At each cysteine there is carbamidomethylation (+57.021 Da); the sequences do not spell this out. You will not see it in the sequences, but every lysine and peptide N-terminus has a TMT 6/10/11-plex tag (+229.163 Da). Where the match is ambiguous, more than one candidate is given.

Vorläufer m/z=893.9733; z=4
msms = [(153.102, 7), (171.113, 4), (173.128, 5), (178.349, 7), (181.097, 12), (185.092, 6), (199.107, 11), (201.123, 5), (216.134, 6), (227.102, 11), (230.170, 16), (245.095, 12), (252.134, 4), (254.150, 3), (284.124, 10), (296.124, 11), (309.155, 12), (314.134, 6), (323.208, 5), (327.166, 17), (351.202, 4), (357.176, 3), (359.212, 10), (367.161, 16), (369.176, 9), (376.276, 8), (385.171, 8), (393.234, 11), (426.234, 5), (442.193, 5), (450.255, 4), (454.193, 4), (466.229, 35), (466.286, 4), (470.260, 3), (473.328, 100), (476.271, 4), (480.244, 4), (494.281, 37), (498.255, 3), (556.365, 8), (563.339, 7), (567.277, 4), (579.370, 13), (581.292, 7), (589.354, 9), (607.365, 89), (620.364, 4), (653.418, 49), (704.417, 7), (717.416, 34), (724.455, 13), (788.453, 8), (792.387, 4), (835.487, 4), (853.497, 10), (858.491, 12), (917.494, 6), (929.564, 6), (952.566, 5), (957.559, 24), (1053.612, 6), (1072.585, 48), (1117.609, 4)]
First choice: YTLPPGVDPTQVSSSLSPEGTLTVEAPM(+15.99)PK [good, 90%]
Modified residues: oxidation on M28 | Chemical formula: C153[13C]8H260N34[15N]2O52S | Monoisotopic mass: 3571.8737 Da | Matched intensity: 90% | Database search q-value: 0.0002 | From protein: Heat shock protein beta-1 (HSPB1, P04792) | Location: 142-171 | Species: Homo sapiens
Peak identities:
* 376.276 = y1
* 473.328 = y2
* 620.364 = y3
* 717.416 = y4
* 359.212 = y4²⁺
* 788.453 = y5
* 917.494 = y6
* 1117.609 = y8
* 393.234 = b1
* 494.281 = b2
* 607.365 = b3
* 704.417 = b4
* 858.491 = b6
* 957.559 = b7
* 1072.585 = b8
* 556.365 = y3-CH4SO
* 653.418 = y4-CH4SO
* 724.455 = y5-CH4SO
* 853.497 = y6-CH4SO
* 952.566 = y7-CH4SO
* 1053.612 = y8-CH4SO
* 476.271 = b2-H2O
* 589.354 = b3-H2O
* 466.286 = a2
* 579.370 = a3
* 929.564 = a7
* 171.113 = int PT-CO
* 173.128 = int SL-CO
* 181.097 = int PT-H2O
* 185.092 = int SP
* 199.107 = int PT
* 201.123 = int SL
* 227.102 = int PE
* 245.095 = int PM(+15.99)
* 252.134 = int PPG
* 254.150 = int PGV
* 284.124 = int PEG
* 296.124 = int DPT-H2O
* 309.155 = int PTQ-H2O
* 314.134 = int DPT
* 327.166 = int PTQ
* 351.202 = int PPGV
* 369.176 = int PGVD
* 385.171 = int PEGT
* 426.234 = int PTQV
* 442.193 = int DPTQ
* 466.229 = int PPGVD
* 498.255 = int PEGTL
* 567.277 = int PGVDPT
* 230.170 = tag ion

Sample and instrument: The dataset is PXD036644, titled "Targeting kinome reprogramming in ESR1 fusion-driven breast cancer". Species in the dataset: Homo sapiens and Mus musculus. Sample conditions: material: patient-derived xenograft tumor; clinical group: ER-positive breast cancer; fraction: 04. Digestion of the proteins employed trypsin. Fragmentation was carried out by HCD, with LTQ Orbitrap as the instrument.